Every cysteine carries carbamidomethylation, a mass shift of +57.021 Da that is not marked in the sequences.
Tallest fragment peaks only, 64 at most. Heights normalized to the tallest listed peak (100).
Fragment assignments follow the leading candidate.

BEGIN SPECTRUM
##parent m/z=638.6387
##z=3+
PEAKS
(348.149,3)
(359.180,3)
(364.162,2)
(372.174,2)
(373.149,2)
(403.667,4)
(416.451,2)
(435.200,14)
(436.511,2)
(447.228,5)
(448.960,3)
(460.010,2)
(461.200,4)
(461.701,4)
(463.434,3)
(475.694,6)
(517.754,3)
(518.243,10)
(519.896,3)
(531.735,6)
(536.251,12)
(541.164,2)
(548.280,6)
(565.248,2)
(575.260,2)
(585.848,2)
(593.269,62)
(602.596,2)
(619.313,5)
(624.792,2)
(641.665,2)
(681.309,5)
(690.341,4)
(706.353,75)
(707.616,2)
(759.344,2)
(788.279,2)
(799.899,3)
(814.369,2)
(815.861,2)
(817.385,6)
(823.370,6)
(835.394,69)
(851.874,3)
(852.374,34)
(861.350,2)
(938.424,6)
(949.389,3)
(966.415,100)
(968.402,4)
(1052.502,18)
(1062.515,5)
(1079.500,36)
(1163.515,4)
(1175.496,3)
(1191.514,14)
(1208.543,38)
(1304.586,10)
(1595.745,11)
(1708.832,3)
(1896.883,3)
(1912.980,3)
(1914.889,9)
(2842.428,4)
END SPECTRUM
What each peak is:
y3 +CGK 364.162
y4 +A 435.200
y5 +T 536.251
y6 +G 593.269
y7 +L 706.353
y8 +E 835.394
y10 +NI 1062.515
b6 681.309
b8 +GN 852.374
b9 +N 966.415
b10 +I 1079.500
b11 +E 1208.543
y5-H2O 518.243
y6-H2O 575.260
y8-H2O 817.385
b9-NH3 949.389
b10-NH3++ 531.735
b11-NH3 1191.514
b12-NH3 1304.586
a9 938.424
Sequences that fit:
  GVHHYSGNNIELGTACGK	high, 99%
Modified residues: only the fixed ones; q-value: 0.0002; Protein: Large ribosomal subunit protein eL30 (Rpl30, P62889); Location: 70-87; Species: Mus musculus; Measured neutral mass: 1912.894 Da; Specificity: one end was not made by the enzyme

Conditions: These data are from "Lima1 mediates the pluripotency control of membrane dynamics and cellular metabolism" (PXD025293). Source species: Mus musculus. Cleaved with trypsin. Instrument = timsTOF Pro. Fragments with a clear isotope pattern were recalculated as singly charged ions.